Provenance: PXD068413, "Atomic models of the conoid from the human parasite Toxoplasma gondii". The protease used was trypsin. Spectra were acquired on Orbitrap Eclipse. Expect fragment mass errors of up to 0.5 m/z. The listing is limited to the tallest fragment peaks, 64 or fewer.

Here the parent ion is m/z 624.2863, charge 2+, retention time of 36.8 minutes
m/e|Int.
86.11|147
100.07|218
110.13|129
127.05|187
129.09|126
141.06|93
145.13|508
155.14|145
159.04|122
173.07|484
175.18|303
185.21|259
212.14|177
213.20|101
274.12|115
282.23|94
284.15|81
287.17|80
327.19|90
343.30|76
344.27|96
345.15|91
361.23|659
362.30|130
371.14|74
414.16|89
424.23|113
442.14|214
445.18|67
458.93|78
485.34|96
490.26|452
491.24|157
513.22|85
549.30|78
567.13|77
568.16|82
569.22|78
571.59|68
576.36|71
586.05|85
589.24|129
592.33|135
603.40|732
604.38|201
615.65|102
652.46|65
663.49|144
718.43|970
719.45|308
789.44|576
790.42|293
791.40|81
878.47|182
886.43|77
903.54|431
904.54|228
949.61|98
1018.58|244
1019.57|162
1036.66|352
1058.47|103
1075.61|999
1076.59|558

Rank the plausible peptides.
ATGDNADLEWR
ID confidence: 99%
Not ruled out: none

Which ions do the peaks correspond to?
| m/z | ion |
|---|---|
| 86.11 | imm. L/I |
| 145.13 | a2 |
| 155.14 | b2-H2O |
| 159.04 | imm. W |
| 173.07 | b2 |
| 175.18 | y1 |
| 212.14 | b3-H2O |
| 327.19 | b4-H2O |
| 343.30 | y2-H2O |
| 344.27 | y2-NH3 |
| 345.15 | b4 |
| 361.23 | y2 |
| 362.30 | y2 isotope |
| 442.14 | b5-NH3 |
| 490.26 | y3 |
| 491.24 | y3 isotope |
| 513.22 | b6-NH3 |
| 603.40 | y4 |
| 604.38 | y4 isotope |
| 718.43 | y5 |
| 719.45 | y5 isotope |
| 789.44 | y6 |
| 790.42 | y6 isotope |
| 886.43 | y7-NH3 |
| 903.54 | y7 |
| 904.54 | y7 isotope |
| 1018.58 | y8 |
| 1019.57 | y8 isotope |
| 1058.47 | y9-NH3 |
| 1075.61 | y9 |
| 1076.59 | y9 isotope |

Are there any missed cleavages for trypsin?
No.

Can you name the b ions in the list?
b2 and b4.